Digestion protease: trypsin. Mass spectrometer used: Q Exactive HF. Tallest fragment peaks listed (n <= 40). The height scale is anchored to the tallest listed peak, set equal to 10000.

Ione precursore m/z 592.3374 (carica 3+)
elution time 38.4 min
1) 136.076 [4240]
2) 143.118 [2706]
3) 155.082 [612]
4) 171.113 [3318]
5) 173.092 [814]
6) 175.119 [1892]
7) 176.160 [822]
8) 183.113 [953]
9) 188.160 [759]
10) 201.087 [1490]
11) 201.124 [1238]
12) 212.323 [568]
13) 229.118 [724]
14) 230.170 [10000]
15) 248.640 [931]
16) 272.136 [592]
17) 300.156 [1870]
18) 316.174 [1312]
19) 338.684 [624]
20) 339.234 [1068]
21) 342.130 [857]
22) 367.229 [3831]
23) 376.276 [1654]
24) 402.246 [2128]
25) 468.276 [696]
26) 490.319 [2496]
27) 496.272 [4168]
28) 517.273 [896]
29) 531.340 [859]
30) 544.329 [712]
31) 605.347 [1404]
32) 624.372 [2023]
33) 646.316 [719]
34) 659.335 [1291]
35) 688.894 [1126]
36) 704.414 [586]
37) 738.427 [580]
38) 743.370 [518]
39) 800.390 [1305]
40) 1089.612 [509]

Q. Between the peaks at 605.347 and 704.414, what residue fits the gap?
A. The gap comes to 99.067. The residue that fits is valine (V), residue mass 99.068.

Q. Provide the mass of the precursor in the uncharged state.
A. 1773.990 Da, calculated as (m/z − 1.00728) × 3.

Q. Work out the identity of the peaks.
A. 376.276 (y1 +K(tmt)), 490.319 (y2 +N), 605.347 (y3 +D), 704.414 (y4 +V), 531.340 (y5²⁺ +K(tmt)), 624.372 (y7²⁺ +GE), 688.894 (y8²⁺ +E), 738.427 (y9²⁺ +V), 171.113 (b2 +VA), 300.156 (b3 +E), 143.118 (a2), 544.329 (internal GEK(tmt)), 230.170 (whole tag)

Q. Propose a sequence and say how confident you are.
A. VAEVEGEK(tmt)VDNK(tmt)
How sure: confident, 99%

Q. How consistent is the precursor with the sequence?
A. The error is +1.4 ppm relative to the theoretical m/z of 592.3366.

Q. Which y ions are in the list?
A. y1, y2, y3, y4, y5, y7, y8 and y9.